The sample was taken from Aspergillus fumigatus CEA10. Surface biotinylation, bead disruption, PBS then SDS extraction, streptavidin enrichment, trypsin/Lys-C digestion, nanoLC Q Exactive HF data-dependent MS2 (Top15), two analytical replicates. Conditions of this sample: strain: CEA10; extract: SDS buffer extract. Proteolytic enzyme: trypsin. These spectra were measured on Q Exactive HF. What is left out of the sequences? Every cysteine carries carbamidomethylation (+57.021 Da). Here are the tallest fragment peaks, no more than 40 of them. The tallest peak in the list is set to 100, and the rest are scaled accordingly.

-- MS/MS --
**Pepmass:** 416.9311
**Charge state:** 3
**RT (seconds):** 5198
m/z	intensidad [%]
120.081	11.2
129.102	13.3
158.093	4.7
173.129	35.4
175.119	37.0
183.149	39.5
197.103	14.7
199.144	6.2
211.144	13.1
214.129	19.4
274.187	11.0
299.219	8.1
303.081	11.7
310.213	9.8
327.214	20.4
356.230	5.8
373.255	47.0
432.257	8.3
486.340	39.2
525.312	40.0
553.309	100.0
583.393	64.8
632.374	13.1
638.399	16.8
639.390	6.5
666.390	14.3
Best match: GRIPEIPIVVR
Chance of being right: 0.99
Chemical formula: C57H101N17O14
Bonds covered: 8 of 10
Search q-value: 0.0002
Peak identities: 175.12: y1, 274.19: y2, 373.26: y3, 486.34: y4, 583.39: y5, 214.13: b2, 327.21: b3, 553.31: b5, 666.39: b6, 158.09: y1-NH3, 356.23: y3-NH3, 197.10: b2-NH3, 299.22: a3, 525.31: a5, 638.40: a6, 183.15: internal IP-CO, 199.14: internal VV, 211.14: internal IP, 310.21: internal PIV